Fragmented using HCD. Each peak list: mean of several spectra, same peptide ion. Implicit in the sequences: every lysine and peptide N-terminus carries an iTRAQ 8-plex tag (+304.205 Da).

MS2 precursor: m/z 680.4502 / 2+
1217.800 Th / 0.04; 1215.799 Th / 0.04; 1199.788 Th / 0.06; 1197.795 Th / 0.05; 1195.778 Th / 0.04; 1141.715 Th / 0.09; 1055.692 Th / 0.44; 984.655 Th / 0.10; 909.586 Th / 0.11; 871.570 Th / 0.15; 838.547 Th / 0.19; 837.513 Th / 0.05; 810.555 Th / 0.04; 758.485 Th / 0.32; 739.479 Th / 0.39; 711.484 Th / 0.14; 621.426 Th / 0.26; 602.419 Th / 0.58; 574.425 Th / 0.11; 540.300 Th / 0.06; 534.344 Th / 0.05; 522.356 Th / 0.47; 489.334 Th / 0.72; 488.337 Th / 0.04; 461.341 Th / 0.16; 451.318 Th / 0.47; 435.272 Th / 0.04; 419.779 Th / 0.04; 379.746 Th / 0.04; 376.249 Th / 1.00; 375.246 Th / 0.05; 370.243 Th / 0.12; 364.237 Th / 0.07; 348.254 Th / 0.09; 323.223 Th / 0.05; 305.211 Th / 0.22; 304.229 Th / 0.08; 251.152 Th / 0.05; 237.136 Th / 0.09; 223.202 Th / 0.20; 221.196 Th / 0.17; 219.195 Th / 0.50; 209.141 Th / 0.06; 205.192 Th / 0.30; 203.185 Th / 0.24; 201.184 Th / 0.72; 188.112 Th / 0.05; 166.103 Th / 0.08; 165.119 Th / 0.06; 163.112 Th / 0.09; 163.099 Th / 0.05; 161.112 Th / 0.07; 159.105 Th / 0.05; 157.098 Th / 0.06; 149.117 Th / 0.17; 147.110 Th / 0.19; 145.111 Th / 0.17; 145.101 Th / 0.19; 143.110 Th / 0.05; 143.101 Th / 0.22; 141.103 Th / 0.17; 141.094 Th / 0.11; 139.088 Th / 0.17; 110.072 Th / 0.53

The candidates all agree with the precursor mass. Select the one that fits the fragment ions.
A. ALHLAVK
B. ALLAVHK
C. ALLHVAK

The peptide is ALLHVAK (C). Looking at matched b and y ions, we get 9 for A, 9 for B and 15 for C.

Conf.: confident, 99%
Ion assignments: 110.072 is H immonium, 209.141 is HV-CO internal, 237.136 is HV internal, 251.152 is LH internal, 305.211 is intact tag, 348.254 is a1, 364.237 is LLH internal, 370.243 is b4++, 376.249 is b1, 379.746 is y4++, 419.779 is b5++, 451.318 is y1, 461.341 is a2, 489.334 is b2, 522.356 is y2, 574.425 is a3, 602.419 is b3, 621.426 is y3, 711.484 is a4, 739.479 is b4, 758.485 is y4, 810.555 is a5, 838.547 is b5, 871.570 is y5, 909.586 is b6, 984.655 is y6